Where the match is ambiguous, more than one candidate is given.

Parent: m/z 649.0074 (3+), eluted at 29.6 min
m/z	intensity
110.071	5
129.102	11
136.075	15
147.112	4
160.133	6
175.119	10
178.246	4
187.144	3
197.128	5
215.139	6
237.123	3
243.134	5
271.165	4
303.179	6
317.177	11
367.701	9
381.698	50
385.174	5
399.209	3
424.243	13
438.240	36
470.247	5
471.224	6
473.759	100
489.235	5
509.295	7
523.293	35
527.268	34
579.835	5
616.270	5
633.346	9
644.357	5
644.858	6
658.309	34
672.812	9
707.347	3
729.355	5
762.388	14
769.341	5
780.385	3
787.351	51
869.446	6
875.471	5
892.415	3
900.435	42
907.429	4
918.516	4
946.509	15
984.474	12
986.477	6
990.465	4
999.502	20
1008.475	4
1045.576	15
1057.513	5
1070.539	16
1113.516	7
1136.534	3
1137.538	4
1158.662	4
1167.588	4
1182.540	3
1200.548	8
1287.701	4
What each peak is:
175.12,y1 +R
399.21,y3 +SH
470.25,y4 +A
527.27,y5 +G
658.31,y6 +M
787.35,y7 +E
900.44,y8 +I
999.50,y9 +V
1070.54,y10 +A
633.35,b5
317.18,b5(2+)
762.39,b6 +E
381.70,b6(2+)
875.47,b7 +I
438.24,b7(2+)
946.51,b8 +A
473.76,b8(2+)
1045.58,b9 +V
523.29,b9(2+)
1158.66,b10 +I
579.84,b10(2+)
1287.70,b11 +E
644.36,b11(2+)
769.34,y7-H2O
385.17,y7-H2O(2+)
918.52,a8
215.14,int(EI-CO)
243.13,int(EI)
110.07,immonium H
644.86,b11(2+) isotope
Sequences that fit:
#1 LRPEHEIAVIEMGASHR, confident, 99%
Theoretical neutral mass: 1944.0000 Da
Precursor error: +0.2 ppm
Explained intensity: 74%
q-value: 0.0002
Protein's organism: Prevotella intermedia
Neutral mass: 1944.000 Da

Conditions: Source species: Prevotella intermedia ATCC 25611 = DSM 20706. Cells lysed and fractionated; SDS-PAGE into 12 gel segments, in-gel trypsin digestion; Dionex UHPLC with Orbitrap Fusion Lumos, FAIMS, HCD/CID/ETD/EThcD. Experimental condition: strain: ATCC 25611. Protein digestion was performed with trypsin. MS/MS on Orbitrap Fusion Lumos, fragmentation by HCD.